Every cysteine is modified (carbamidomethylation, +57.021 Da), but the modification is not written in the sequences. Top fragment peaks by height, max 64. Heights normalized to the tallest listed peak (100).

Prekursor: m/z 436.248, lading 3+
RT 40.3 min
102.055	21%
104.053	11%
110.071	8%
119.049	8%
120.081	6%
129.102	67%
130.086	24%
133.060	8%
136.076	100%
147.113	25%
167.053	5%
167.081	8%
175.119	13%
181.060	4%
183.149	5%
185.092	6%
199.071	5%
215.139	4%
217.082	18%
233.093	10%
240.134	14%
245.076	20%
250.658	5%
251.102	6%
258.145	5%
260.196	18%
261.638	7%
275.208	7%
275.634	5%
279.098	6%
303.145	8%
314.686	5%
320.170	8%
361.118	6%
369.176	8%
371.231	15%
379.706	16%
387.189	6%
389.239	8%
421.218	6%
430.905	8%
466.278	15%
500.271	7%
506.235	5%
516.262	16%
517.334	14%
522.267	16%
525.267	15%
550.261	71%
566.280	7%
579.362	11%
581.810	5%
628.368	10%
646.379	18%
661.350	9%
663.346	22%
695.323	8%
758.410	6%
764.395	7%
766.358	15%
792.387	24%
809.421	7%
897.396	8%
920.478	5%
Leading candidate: KTSLETEIKEK via the M+1 peak
How sure: favoured
Fragment assignments:
y1+	147.113
y4+	517.334
y5+	646.379
y1-H2O+	129.102
y1-NH3+	130.086
y2-H2O+	258.145
y4-NH3++	250.658
y5-H2O+	628.368
y5-H2O++	314.686
imm. E	102.055
Likely co-fragmented peptide: YDEMAECMKK, charge 3, m/z 435.52; its peaks: y2+ 275.208, b2+ 279.098, y4+ 566.280, y5+ 695.323, y6+ 766.358, y7+ 897.396

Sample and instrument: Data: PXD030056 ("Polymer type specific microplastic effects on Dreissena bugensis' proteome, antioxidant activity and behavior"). Sample from Dreissena rostriformis bugensis. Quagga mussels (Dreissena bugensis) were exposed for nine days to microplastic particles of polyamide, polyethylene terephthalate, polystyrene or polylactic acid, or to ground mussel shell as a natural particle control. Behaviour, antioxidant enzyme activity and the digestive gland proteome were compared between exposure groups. Enzyme used for proteolysis: trypsin. Source instrument: Q Exactive HF-X.